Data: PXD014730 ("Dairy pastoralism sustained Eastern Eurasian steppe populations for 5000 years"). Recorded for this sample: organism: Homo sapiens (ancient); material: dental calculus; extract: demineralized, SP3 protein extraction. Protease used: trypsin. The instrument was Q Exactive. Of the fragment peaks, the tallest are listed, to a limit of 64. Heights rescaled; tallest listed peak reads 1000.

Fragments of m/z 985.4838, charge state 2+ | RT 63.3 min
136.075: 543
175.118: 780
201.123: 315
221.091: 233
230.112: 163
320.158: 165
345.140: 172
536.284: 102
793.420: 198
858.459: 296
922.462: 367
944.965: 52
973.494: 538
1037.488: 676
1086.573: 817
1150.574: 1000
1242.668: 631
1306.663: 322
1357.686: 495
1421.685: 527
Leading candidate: YGVTQDGVLDEGSLTIM(ox)R (near certain, 99%)
PTMs: oxidation on M17
Calculated monoisotopic mass: 1968.9463 Da
Precursor mass error: +3.4 ppm
Bond coverage: 10 of 17
Order not fixed by the main ion series: Y1-G2, T4-Q5, G7-V8, G12-L14, T15-M17
Fragment assignments: 175.118 [y1], 536.284 [y4], 793.420 [y7], 922.462 [y8], 1037.488 [y9], 1150.574 [y10], 1306.663 [y12], 1421.685 [y13], 221.091 [b2], 320.158 [b3], 858.459 [y8-CH4SO], 973.494 [y9-CH4SO], 1086.573 [y10-CH4SO], 1242.668 [y12-CH4SO], 1357.686 [y13-CH4SO], 201.123 [internal VT], 230.112 [internal TQ], 345.140 [internal TQD], 136.075 [immonium Y]